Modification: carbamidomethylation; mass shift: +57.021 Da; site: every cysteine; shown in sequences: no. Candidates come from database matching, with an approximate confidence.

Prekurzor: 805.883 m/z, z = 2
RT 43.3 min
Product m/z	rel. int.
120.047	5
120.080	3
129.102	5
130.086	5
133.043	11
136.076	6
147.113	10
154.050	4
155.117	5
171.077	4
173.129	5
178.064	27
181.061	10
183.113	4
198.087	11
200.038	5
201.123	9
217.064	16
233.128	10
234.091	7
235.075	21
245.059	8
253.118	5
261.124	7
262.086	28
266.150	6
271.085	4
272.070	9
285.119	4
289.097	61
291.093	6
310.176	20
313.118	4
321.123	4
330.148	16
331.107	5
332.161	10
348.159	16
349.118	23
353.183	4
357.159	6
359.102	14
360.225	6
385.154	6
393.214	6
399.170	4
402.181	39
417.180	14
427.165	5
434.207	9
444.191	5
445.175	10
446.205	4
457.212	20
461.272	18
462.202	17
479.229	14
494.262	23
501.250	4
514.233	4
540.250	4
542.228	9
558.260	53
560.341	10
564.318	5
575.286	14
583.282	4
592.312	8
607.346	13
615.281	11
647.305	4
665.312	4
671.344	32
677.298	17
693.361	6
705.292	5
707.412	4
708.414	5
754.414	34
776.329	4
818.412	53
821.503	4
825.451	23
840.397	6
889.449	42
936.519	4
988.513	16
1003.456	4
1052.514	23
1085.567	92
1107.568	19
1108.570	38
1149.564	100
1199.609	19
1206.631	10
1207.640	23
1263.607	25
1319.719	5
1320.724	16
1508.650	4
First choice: LSM[Oxidation]NPYAFITM[Oxidation]YK - 99%
Mods: oxidation on M3 and oxidation on M11
Molecular formula: C74H111N15O21S2
Monoisotopic mass: 1609.7520 Da
Bond coverage: 11 of 12
Observed mass: 1609.751 Da
Annotation: 147.11 y1, 310.18 y2, 457.21 y3, 558.26 y4, 671.34 y5, 818.41 y6, 889.45 y7, 1052.51 y8, 1149.56 y9, 575.29 y9^2+, 1263.61 y10, 201.12 b2, 348.16 b3, 462.20 b4, 129.10 y1-H2O, 130.09 y1-NH3, 393.21 y3-CH4SO, 494.26 y4-CH4SO, 540.25 y4-H2O, 607.35 y5-CH4SO, 754.41 y6-CH4SO, 825.45 y7-CH4SO, 988.51 y8-CH4SO, 1085.57 y9-CH4SO, 1199.61 y10-CH4SO, 183.11 b2-H2O, 330.15 b3-H2O, 444.19 b4-H2O, 445.18 b4-NH3, 542.23 b5-NH3, 705.29 b6-NH3, 776.33 b7-NH3, 173.13 a2, 434.21 a4, 331.11 internal SM[Oxidation]N-H2O, 332.16 internal PYA, 349.12 internal SM[Oxidation]N, 446.21 internal NPYA, 479.23 internal PYAF, 592.31 internal PYAFI, 693.36 internal PYAFIT, 120.08 imm F, 136.08 imm Y
Probable co-eluting peptide: CQLVGDDLFVTNVK/2 at m/z 804.41, with 289.10 b2, 360.23 y3, 402.18 b3, 461.27 y4, 501.25 b4, 560.34 y5, 707.41 y6, 1107.57 y10, 1206.63 y11, 1319.72 y12

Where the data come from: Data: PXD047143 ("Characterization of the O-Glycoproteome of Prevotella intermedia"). Sample species: Prevotella intermedia ATCC 25611 = DSM 20706. Recorded for this sample: strain: ATCC 25611. Proteolytic enzyme: trypsin. Instrument: Orbitrap Fusion Lumos.